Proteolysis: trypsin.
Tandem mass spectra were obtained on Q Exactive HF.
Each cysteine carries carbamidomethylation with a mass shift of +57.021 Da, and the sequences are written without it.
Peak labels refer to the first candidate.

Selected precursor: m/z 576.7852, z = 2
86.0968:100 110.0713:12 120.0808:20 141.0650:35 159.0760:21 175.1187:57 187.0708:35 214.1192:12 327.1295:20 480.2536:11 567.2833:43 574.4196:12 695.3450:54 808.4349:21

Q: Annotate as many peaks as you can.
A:
y1: 175.1187
y4: 480.2536
y5: 567.2833
y6: 695.3450
y7: 808.4349
b2: 187.0708
b4-18: 327.1295
a2: 159.0760
imm. L/I: 86.0968
imm. F: 120.0808

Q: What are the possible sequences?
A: ADGTIQSGTFR (confidence 99%)

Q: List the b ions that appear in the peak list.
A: b2.

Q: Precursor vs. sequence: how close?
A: The deviation from the calculated m/z of 576.7858 is -1.1 ppm.

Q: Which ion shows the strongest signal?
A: m/z 86.0968 is imm. L/I: the immonium ion of leucine or isoleucine.

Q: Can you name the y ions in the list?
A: y1, y4, y5, y6 and y7.